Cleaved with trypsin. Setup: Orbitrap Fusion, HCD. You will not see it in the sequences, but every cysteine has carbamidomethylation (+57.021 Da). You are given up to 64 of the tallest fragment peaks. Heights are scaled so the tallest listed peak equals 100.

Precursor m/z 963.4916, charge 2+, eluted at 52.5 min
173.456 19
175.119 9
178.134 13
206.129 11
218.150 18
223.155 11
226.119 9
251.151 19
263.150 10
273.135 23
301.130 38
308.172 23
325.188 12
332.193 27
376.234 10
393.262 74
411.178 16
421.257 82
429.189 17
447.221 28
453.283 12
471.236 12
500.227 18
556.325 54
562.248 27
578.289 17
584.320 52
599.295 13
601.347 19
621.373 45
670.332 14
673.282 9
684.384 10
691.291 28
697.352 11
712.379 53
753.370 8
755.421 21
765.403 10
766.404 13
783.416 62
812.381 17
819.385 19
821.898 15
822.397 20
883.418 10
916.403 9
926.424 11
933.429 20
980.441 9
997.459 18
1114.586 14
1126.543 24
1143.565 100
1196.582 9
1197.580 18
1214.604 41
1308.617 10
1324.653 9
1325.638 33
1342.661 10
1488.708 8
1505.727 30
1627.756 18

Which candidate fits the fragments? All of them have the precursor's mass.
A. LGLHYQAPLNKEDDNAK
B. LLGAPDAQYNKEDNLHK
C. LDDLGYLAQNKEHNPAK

A, i.e. LGLHYQAPLNKEDDNAK. Matching the b and y ions to the spectrum gives 17 for A, 2 for B and 1 for C.

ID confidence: almost certain
Matched peaks: 218.150 y2, 223.155 internal-LH-CO, 251.151 internal-LH, 273.135 internal-HY-CO, 301.130 internal-HY, 308.172 internal-GLH, 325.188 internal-PLN, 332.193 y3, 393.262 a4, 421.257 b4, 429.189 internal-HYQ, 447.221 y4, 453.283 internal-PLNK, 471.236 internal-GLHY, 500.227 internal-HYQA, 556.325 a5, 562.248 y5, 584.320 b5, 599.295 y11-NH3++, 673.282 y6-H2O, 684.384 a6, 691.291 y6, 697.352 internal-PLNKED, 712.379 b6, 753.370 y13++, 755.421 a7, 765.403 b7-H2O, 783.416 b7, 819.385 y7, 821.898 y14++, 822.397 y14++ isotope, 916.403 y8-NH3, 933.429 y8, 1126.543 y10-NH3, 1143.565 y10, 1197.580 y11-NH3, 1214.604 y11, 1324.653 y12-H2O, 1325.638 y12-NH3, 1342.661 y12, 1488.708 y13-NH3, 1505.727 y13